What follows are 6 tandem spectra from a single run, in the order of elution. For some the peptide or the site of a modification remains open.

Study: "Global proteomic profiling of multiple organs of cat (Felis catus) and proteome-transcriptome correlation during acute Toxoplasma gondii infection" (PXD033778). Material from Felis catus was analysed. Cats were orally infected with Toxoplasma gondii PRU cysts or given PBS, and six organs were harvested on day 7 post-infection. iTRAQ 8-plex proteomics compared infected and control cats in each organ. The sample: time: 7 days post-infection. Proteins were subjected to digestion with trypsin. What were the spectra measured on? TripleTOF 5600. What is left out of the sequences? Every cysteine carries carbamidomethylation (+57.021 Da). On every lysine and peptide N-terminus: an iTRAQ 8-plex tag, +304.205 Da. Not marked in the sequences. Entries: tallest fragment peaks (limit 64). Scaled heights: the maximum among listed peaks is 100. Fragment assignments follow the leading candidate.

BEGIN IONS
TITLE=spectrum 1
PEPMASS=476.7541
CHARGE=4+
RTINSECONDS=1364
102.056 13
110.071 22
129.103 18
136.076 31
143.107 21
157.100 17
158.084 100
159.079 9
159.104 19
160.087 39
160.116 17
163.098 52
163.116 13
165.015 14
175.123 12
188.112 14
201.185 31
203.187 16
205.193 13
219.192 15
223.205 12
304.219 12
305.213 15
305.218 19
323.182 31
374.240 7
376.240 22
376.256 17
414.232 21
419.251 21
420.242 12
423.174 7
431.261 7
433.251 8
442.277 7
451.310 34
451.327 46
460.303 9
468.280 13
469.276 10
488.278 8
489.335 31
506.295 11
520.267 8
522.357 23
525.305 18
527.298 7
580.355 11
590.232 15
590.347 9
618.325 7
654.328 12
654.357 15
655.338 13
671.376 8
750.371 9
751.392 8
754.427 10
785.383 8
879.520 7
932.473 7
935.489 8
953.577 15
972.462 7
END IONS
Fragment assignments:
  451.310 y1 +K
  522.357 y2 +A
  419.251 b1 +N
  506.295 b2 +S
  750.371 b4 +ED
  488.278 b2-H2O
  932.473 b6-H2O
  102.056 E immonium
  305.213 intact tag
Candidate peptides:
1. NSEDLSAETMAK (0.50)
Precursor neutral mass: 1902.987 Da

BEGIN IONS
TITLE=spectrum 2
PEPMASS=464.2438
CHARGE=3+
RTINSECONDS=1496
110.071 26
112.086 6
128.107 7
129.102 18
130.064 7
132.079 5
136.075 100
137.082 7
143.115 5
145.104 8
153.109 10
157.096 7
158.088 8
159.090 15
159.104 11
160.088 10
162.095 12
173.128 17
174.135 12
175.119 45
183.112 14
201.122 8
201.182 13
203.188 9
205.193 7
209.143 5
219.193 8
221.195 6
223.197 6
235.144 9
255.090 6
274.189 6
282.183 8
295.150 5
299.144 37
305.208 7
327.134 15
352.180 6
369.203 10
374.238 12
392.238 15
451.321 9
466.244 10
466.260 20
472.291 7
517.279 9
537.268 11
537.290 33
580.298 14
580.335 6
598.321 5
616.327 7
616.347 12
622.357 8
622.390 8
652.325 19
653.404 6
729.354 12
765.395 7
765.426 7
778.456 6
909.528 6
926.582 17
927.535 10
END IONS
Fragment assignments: nothing assigned
Candidate peptides: unidentified
Precursor neutral mass: 1389.710 Da

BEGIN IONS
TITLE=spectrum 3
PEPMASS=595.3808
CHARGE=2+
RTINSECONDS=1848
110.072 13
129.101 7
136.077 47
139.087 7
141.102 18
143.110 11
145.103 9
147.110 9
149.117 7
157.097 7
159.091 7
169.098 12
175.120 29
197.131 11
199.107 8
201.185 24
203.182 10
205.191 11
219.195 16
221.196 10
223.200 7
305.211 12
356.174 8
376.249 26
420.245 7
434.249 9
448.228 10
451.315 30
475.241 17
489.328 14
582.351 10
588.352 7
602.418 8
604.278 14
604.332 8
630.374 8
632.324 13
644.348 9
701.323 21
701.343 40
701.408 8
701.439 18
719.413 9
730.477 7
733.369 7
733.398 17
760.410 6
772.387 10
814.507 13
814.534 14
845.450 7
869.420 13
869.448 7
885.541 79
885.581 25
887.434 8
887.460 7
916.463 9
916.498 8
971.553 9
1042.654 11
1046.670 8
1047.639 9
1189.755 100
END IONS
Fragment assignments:
  175.120 y1 +R
  588.352 y5
  701.439 y6 +L
  814.507 y7 +I
  376.249 b1 +A
  489.328 b2 +I
  602.418 b3 +L
  730.477 b4 +Q
  885.541 b6-NH3
  1189.755 prec
  305.211 intact tag
Candidate peptides:
1. AILQATLR (0.99)
Precursor neutral mass: 1188.747 Da
Residues whose order the peaks leave open: A5-L7

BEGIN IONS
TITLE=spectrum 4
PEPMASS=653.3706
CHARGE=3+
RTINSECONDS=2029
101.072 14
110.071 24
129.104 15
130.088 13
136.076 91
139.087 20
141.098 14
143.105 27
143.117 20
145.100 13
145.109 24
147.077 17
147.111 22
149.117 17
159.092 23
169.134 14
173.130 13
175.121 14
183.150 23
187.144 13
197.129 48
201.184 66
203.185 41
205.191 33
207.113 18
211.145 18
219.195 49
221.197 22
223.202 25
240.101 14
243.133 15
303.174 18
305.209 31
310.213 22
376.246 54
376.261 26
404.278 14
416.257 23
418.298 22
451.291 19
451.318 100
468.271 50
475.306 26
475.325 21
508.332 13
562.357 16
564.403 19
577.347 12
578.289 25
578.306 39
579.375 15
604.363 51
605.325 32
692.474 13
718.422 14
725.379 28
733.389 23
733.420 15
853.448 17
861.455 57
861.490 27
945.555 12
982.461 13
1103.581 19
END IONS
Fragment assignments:
  451.318 y1 +K
  579.375 y2 +Q
  692.474 y3 +L
  376.246 b1 +A
  475.325 b2 +V
  604.363 b3 +E
  733.389 b4 +E
  861.455 b5 +Q
  1103.581 b7 +IE
  562.357 y2-NH3
  101.072 Q immonium
  136.076 Y immonium
  305.209 intact tag
Candidate peptides:
1. AVEEQIEYLQK (0.95)
Precursor neutral mass: 1957.090 Da
Residues whose order the peaks leave open: I6-E7

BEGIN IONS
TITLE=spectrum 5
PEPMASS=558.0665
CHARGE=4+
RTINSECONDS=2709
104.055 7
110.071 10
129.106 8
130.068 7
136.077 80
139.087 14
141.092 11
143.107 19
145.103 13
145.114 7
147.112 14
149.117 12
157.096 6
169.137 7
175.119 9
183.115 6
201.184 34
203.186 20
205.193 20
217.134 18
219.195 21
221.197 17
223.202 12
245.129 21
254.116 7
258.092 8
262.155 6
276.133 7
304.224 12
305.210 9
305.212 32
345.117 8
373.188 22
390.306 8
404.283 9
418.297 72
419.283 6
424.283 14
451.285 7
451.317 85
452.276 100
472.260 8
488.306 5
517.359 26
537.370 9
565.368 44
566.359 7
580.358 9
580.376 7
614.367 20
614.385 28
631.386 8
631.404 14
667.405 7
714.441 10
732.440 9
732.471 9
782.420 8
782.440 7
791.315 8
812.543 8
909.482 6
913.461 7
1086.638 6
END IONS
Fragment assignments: nothing assigned
Candidate peptides: no peptide assigned
Precursor neutral mass: 2228.237 Da

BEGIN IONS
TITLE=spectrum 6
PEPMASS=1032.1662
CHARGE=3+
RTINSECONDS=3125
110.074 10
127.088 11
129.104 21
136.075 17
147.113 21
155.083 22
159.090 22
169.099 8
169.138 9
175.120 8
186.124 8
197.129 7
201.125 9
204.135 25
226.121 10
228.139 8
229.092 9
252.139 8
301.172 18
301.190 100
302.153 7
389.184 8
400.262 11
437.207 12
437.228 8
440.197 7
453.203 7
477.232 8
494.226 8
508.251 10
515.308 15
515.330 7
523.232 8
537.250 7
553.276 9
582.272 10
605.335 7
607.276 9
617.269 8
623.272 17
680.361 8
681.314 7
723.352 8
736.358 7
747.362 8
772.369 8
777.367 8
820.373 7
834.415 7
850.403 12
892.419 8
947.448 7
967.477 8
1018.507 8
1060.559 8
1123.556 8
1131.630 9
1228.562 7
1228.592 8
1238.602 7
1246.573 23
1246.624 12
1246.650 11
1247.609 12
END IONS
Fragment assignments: nothing assigned
Candidate peptides: none found
Precursor neutral mass: 3093.477 Da